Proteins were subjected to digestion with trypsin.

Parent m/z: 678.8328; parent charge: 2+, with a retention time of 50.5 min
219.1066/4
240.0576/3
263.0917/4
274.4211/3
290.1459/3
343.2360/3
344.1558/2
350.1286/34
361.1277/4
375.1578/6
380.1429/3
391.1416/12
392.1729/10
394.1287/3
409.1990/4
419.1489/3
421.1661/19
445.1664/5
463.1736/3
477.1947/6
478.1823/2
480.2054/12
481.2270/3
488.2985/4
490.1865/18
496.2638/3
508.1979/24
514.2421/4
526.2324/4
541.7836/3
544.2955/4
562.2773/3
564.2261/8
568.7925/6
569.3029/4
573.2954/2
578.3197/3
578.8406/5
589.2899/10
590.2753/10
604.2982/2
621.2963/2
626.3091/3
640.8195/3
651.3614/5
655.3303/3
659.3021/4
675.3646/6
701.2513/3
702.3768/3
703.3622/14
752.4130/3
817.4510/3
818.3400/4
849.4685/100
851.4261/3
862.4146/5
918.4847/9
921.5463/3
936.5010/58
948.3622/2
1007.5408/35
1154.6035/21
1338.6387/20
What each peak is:
- 350.1286: b3
- 380.1429: internal-TYD
- 421.1661: b4
- 477.1947: internal-PTYD
- 480.2054: a5
- 488.2985: y4
- 490.1865: b5-H2O
- 508.1979: b5
- 568.7925: y10-H2O²⁺
- 569.3029: y10-NH3²⁺
- 590.2753: internal-PTYDL
- 626.3091: y11-H2O²⁺
- 651.3614: y5
- 703.3622: internal-PTYDLI
- 752.4130: y6
- 849.4685: y7
- 918.4847: y8-H2O
- 936.5010: y8
- 1007.5408: y9
- 1154.6035: y10
Sequence: SDFASPTYDLIK (near certain, 99%)
PTMs: none
Molecular formula: C62H93N13O21
Mass error: -7.3 ppm
Backbone bonds with an ion: 7 of 11
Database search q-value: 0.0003
From protein: CUB and zona pellucida-like domain-containing protein 1 (CUZD1, Q86UP6)
Observed mass: 1355.651 Da
Peptide ends: one end was not made by the enzyme